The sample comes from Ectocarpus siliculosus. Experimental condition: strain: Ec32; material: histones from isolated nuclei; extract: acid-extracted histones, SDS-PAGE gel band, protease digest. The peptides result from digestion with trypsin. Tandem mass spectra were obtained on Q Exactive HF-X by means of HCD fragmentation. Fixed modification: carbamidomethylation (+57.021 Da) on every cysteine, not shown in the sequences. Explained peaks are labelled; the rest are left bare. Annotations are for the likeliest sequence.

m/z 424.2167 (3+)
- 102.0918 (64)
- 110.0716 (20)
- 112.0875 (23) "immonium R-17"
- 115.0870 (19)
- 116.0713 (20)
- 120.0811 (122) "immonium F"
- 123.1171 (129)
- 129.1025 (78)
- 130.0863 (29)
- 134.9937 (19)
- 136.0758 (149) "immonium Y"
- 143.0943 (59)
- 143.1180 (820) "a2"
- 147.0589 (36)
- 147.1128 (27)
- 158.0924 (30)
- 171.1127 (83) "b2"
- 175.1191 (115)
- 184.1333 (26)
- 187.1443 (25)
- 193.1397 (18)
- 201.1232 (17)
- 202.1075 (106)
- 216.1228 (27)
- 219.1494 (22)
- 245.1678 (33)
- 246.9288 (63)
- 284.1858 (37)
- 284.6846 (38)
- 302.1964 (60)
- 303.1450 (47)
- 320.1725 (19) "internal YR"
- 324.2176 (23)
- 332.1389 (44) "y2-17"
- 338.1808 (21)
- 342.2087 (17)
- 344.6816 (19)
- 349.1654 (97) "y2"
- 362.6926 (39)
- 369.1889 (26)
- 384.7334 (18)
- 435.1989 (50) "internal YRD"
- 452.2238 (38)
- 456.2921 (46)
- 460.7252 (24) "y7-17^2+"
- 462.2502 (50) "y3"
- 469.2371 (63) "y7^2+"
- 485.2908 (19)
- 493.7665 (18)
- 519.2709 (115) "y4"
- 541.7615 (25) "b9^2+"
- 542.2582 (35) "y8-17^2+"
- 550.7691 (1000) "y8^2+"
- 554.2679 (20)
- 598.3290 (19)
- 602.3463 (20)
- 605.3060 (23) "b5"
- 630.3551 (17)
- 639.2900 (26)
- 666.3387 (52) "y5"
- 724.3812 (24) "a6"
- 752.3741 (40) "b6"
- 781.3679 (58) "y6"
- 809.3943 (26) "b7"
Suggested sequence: GIYRDFGLCR[Methyl]
Reliability: secure, 99%
PTMs: methylation on R10 | Calculated mass: 1269.6288 Da | Share of listed intensity explained: 65% | Backbone bonds with an ion: 8 of 9 | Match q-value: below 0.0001 | Precursor neutral mass: 1269.628 Da | Residues whose order the peaks leave open: G1-I2